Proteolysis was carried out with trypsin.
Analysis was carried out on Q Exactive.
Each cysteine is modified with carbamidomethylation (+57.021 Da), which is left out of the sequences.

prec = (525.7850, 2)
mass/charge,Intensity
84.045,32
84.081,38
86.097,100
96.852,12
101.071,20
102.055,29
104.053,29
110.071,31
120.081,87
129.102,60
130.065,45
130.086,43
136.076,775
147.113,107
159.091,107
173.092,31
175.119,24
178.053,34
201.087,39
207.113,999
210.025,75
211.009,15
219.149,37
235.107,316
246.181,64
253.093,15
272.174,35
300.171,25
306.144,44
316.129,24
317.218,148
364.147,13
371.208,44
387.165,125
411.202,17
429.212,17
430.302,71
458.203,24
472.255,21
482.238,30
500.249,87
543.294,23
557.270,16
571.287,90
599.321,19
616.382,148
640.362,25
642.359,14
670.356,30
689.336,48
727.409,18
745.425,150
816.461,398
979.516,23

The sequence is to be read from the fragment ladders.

With m/z 525.7850 and charge 2+, the precursor has a neutral mass of 1049.555 Da.

y series from the C-terminal end, starting value H2O + H+ (19.018):
y1 147.113: +128.095 = K
y2 246.181: +99.068 = V
y3 317.218: +71.037 = A
y4 430.302: +113.084 = L/I
y5 616.382: +186.080 = W
y6 745.425: +129.043 = E
y7 816.461: +71.036 = A
y8 979.516: +163.055 = Y
Intact peptide (MH+) less the final y ion: 71.05 = A

b series, N-terminal residue first, counted from a proton (1.007):
b2 235.107: +234.100 = a gap (could be A + Y, or F + S, or H + P, in either order)
b3 306.144: +71.037 = A

Peptide matched to the spectrum: AYAEWIAVK, computed mass 1049.555 Da. The masses do not tell L from I, so that choice is not read from the ladders.

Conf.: 99%
Fragment assignments: immonium E-H2O at 84.045; immonium K-NH3 at 84.081; immonium L/I at 86.097; immonium E at 102.055; y_1-H2O at 129.102; y_1-NH3 at 130.086; immonium Y at 136.076; y_1 at 147.113; immonium W at 159.091; AE-CO internal at 173.092; AE internal at 201.087; a_2 at 207.113; b_2 at 235.107; y_2 at 246.181; WI-CO internal at 272.174; WI internal at 300.171; b_3 at 306.144; EW internal at 316.129; y_3 at 317.218; YAE internal at 364.147; WIA internal at 371.208; AEW internal at 387.165; EWI-H2O internal at 411.202; EWI internal at 429.212; y_4 at 430.302; AEWI internal at 500.249; y_5 at 616.382; y_6-H2O at 727.409; y_6 at 745.425; y_7 at 816.461; y_8 at 979.516